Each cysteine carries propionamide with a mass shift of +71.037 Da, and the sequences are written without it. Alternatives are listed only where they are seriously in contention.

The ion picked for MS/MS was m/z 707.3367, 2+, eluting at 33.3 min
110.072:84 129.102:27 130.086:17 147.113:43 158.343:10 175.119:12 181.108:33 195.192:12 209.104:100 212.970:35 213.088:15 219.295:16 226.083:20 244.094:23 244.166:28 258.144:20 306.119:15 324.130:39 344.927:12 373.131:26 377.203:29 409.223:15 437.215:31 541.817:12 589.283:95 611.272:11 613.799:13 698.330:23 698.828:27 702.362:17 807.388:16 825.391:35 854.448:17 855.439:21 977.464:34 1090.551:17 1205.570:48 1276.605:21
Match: HADICTLPDTEK, 99%
Mods: only the fixed ones; Precursor mass error: -1.2 ppm; Share of listed intensity explained: 75%; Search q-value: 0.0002; Source protein: Albumin (ALB, P02769); Position in protein: 533-544; Taxon: Bos taurus; Observed mass: 1412.659 Da; Specificity: one end was not made by the enzyme
Fragment annotation:
110.072 imm(H)
129.102 y1-H2O
130.086 y1-NH3
147.113 y1
181.108 a2
209.104 b2
213.088 int(PD)
258.144 y2-H2O
306.119 b3-H2O
324.130 b3
377.203 y3
409.223 a4
437.215 b4
589.283 y5
698.330 parent-H2O++
698.828 parent-NH3++
702.362 y6
807.388 b7-H2O
825.391 b7
977.464 y8
1090.551 y9
1205.570 y10
1276.605 y11

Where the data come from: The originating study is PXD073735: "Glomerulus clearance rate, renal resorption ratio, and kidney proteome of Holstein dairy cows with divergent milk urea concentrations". The sample was sourced from Bos taurus. Conditions of this sample: strain: German Holstein; material: kidney cortex and medulla; medium: total mixed ration, 15% crude protein. Proteolytic enzyme: trypsin. The instrument used was Q Exactive HF.